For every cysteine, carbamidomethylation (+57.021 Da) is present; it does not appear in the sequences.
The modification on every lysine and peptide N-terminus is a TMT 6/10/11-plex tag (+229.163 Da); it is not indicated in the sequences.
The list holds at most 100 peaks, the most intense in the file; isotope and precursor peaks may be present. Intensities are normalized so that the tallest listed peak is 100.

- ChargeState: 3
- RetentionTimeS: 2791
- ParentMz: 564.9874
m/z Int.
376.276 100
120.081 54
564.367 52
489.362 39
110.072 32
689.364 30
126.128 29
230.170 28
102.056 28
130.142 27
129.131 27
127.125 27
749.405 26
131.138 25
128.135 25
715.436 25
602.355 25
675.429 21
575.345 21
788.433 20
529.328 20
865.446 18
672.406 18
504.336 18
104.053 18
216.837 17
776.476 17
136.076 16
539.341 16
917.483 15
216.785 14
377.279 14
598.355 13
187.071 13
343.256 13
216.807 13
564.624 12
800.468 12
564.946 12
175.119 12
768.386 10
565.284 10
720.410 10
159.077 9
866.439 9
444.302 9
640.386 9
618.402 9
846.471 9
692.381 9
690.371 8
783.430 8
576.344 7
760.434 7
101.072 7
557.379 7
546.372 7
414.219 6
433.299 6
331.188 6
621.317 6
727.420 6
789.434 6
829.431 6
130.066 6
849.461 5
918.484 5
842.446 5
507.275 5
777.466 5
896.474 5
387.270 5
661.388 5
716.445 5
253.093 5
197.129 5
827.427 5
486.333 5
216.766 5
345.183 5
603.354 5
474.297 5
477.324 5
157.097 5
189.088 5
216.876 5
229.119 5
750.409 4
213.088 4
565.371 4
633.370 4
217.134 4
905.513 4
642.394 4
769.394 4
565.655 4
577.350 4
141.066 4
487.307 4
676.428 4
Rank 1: LWCVETGEIK - 0.99
PTMs: only the fixed ones; Molecular formula: C71[13C]8H127N15[15N]2O21S; Monoisotopic mass: 1691.9322 Da; Precursor error: +4.8 ppm; Cleavages seen: 9 of 9; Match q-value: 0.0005
Explained peaks:
102.056,immonium E
126.128,tag reporter
127.125,tag reporter
128.135,tag reporter
129.131,tag reporter
130.142,tag reporter
131.138,tag reporter
230.170,cleaved tag
343.256,b1
376.276,y1
377.279,y1 isotope
489.362,y2
529.328,b2
618.402,y3
675.429,y4
676.428,y4 isotope
689.364,b3
690.371,b3 isotope
760.434,a4
776.476,y5
788.433,b4
789.434,b4 isotope
905.513,y6
917.483,b5
918.484,b5 isotope

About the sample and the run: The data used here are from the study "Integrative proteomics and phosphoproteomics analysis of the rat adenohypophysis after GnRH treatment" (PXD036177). The sample was prepared from Rattus norvegicus. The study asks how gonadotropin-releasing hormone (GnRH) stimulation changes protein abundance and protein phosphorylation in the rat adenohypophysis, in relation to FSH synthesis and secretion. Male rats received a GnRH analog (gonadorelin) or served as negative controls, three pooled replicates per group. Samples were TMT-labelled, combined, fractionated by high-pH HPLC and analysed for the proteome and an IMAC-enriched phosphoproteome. Experimental condition: material: adenohypophysis; multiplexed conditions: negative control and GnRH (gonadorelin) treated. Protease: trypsin. Spectra were recorded on Q Exactive HF using HCD fragmentation.